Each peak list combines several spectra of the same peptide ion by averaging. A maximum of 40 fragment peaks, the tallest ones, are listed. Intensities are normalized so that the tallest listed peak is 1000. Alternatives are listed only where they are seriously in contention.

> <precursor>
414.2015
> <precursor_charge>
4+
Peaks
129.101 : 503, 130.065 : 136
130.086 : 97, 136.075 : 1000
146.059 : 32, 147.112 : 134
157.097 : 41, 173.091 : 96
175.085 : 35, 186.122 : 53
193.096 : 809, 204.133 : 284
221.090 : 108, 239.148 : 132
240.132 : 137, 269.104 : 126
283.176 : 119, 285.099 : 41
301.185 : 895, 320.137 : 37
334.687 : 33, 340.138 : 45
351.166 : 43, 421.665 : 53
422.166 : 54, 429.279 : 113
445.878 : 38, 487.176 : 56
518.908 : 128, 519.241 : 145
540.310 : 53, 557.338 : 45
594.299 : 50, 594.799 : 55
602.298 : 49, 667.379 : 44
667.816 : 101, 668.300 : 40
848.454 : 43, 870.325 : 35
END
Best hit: VGYM(ox)HW(ox)YQQKPGK
Estimated probability: 55%
Competing matches: VGYM(ox)H(ox)WYQQKPGK [30%]; VGYMH(ox)W(ox)YQQKPGK [10%]
The fragments leave the site open.
Peaks accounted for under the best match: immonium Y 136.08 | y3 301.19 | int. GY-CO 193.10 | a2 129.10 | y2 204.13 | y12+++ 13C 519.24 | y1 147.11 | y12+++ 518.91 | y3-H2O 283.18 | y4 429.28 | int. GY 221.09 | y10++ 667.82 | y1-NH3 130.09 | int. M(ox)HW(ox) 487.18 | y9++ 13C 594.80 | y5-NH3 540.31 | y2-H2O 186.12 | y9++ 594.30 | int. HW(ox) 340.14 | y5 557.34 | y7 848.45 | int. M(ox)H 285.10 | b2 157.10 | b10-H2O++ 668.30 | y6-NH3++ 334.69

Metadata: Dissociation method: HCD.